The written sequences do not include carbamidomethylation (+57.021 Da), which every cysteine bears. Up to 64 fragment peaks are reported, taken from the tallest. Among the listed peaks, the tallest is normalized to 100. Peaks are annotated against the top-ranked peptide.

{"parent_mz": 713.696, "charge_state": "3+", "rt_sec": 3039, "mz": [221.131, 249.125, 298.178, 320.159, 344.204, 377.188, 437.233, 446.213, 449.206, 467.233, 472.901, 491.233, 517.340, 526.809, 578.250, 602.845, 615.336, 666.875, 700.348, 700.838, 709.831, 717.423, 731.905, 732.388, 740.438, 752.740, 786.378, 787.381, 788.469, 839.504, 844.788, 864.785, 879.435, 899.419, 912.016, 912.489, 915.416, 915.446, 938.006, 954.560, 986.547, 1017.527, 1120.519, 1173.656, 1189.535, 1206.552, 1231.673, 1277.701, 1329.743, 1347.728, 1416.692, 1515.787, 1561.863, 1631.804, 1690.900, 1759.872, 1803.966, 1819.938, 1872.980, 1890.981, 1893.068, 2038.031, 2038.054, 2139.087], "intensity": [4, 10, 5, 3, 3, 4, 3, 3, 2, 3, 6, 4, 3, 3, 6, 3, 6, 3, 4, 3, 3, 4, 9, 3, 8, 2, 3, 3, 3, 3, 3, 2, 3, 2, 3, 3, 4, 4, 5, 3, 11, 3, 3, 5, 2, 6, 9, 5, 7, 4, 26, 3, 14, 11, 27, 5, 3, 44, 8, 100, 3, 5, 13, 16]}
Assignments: 517.340: y(4), 717.423: y(6), 788.469: y(7), 1277.701: y(11), 731.905: y(13)²⁺, 1561.863: y(14), 1690.900: y(15), 1819.938: y(16), 1890.981: y(17), 2038.031: y(18), 249.125: b(2), 320.159: b(3), 449.206: b(4), 578.250: b(5), 1872.980: y(17)-H2O, 915.416: b(9)-H2O, 221.131: a(2), 2139.087: p
First choice: TFAEEVNAAFRDAAEKELK
Certainty: 0.90
PTMs: none | Monoisotopic mass: 2138.0644 Da | Explained intensity: 55% | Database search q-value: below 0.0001 | Measured neutral mass: 2138.066 Da | Order taken from the database: N7-A8, A9-D12, A14-E15, K16-K19

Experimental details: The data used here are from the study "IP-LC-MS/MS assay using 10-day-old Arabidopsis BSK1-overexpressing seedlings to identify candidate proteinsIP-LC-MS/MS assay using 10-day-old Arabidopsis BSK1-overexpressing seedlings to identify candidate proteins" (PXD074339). The origin of the sample is Arabidopsis thaliana. The sample: material: seedlings; time: 10 days; extract: anti-GFP immunoprecipitation. Enzyme used for proteolysis: trypsin. Mass spectrometer: timsTOF Pro. Fragmentation method: CID.